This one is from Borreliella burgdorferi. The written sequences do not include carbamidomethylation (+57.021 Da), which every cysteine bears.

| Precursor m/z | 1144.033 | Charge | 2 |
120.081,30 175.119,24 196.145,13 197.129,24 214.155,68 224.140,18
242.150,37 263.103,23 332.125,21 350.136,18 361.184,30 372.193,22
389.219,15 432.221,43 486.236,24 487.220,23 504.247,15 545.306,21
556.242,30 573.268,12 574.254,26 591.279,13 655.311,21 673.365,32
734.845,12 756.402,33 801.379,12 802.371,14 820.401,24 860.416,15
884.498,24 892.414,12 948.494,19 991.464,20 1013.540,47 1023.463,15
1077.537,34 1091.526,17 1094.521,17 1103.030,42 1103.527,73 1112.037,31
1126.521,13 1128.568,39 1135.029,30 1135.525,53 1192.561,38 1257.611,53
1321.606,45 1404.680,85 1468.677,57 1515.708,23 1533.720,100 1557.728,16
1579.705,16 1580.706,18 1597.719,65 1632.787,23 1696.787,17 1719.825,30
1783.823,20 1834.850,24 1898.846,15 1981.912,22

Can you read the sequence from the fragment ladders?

For precursor m/z 1144.033 and charge 2+: neutral mass 2286.051 Da.

y series, read from the C-terminus, beginning at water plus a proton (19.018):
y1 175.119: +156.101 = R
y? 361.184: +186.065 = tentatively W, or A + D, or E + G, order unknown
y? 432.221: +71.037 = A
y? 545.306: +113.085 = L/I
y? 673.365: +128.059 = Q
y? 820.401: +147.036 = M(+15.99)
y? 948.494: +128.093 = K
y? 1077.537: +129.043 = E
y? 1192.561: +115.024 = D
y? 1321.606: +129.045 = E
y? 1468.677: +147.071 = F
y? 1597.719: +129.042 = E
y? 1696.787: +99.068 = V
y? 1783.823: +87.036 = S
y? 1898.846: +115.023 = D
From the final y ion to the full peptide (MH+): 388.21 = an unresolved gap

b-ion series, N-terminus onward, starting at 1.007 (a proton):
b2 242.150: +241.143 = tentatively L/I + Q, order unknown
b3 389.219: +147.069 = F
b4 504.247: +115.028 = D
b5 591.279: +87.032 = S

Together the steps give [241.143 Da]FDSVEFEDEKM(ox)QLA[186.065 Da]R, with each open stretch written as its mass. Read L as L or I.

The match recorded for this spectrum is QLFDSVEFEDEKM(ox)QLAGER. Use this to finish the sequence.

241.143: QL, 241.143 by calculation
186.065: GE, 186.064 by calculation
Whole peptide: calculated 2286.047 Da, measured 2286.051.

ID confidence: 99%
Fragment assignments:
ion	m/z
y1+	175.119
y3+	361.184
y4+	432.221
y5+	545.306
y6+	673.365
y7+	820.401
y8+	948.494
y9+	1077.537
y10+	1192.561
y11+	1321.606
y12+	1468.677
y12++	734.845
y13+	1597.719
y14+	1696.787
y15+	1783.823
y15++	892.414
y16+	1898.846
y17++	1023.463
b2+	242.150
b3+	389.219
b4+	504.247
b5+	591.279
y7-CH4SO+	756.402
y8-CH4SO+	884.498
y9-CH4SO+	1013.540
y10-CH4SO+	1128.568
y11-CH4SO+	1257.611
y12-CH4SO+	1404.680
y13-CH4SO+	1533.720
y13-H2O+	1579.705
y13-NH3+	1580.706
y14-CH4SO+	1632.787
y15-CH4SO+	1719.825
y15-CH4SO++	860.416
y16-CH4SO+	1834.850
y17-CH4SO+	1981.912
y17-CH4SO++	991.464
b2-H2O+	224.140
b3-NH3+	372.193
b4-H2O+	486.236
b4-NH3+	487.220
b5-H2O+	573.268
b5-NH3+	574.254
b7-H2O+	801.379
b7-NH3+	802.371
a2+	214.155
parent-CH4SO++	1112.037
parent-H2O++	1135.029
parent-NH3++	1135.525
internal FD	263.103
internal FDS-H2O	332.125
internal FDS	350.136
immonium F	120.081